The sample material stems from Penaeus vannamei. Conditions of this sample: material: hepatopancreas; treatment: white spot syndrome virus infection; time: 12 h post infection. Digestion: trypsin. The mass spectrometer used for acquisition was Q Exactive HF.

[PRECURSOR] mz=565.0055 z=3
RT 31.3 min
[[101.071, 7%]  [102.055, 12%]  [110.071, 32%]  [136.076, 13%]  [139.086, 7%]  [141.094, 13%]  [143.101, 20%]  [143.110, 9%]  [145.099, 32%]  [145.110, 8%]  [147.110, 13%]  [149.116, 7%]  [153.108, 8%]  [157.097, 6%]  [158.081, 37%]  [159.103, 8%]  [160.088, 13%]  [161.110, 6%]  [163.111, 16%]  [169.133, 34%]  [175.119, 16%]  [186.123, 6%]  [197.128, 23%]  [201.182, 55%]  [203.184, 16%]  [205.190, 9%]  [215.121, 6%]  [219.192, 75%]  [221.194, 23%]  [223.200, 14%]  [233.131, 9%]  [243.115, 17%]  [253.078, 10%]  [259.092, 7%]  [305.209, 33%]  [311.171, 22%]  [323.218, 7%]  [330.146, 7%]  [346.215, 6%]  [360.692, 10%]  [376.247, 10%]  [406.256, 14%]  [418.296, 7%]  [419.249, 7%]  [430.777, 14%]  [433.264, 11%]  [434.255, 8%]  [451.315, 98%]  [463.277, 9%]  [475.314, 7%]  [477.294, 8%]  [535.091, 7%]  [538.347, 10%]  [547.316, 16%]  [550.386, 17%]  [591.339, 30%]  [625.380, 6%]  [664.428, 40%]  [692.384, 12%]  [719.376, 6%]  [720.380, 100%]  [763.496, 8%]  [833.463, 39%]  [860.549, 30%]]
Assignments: b4 at 720.380, y1 at 451.315, y3 at 664.428, b5 at 833.463, whole tag at 305.209, y5 at 860.549, b3 at 591.339, int. PVN at 311.171, y2 at 550.386, b1 at 406.256, y5^2+ at 430.777, immonium E at 102.055, a4 at 692.384, b2 at 463.277, y4 at 763.496, immonium Q at 101.071
Top candidate: (+304.21)-TGQEIPVNVK(+304.21)
Posterior probability: 99%
Error: -5.0 ppm
Explained intensity: 41%
Observed mass: 1691.995 Da
Residues the ladder does not order: none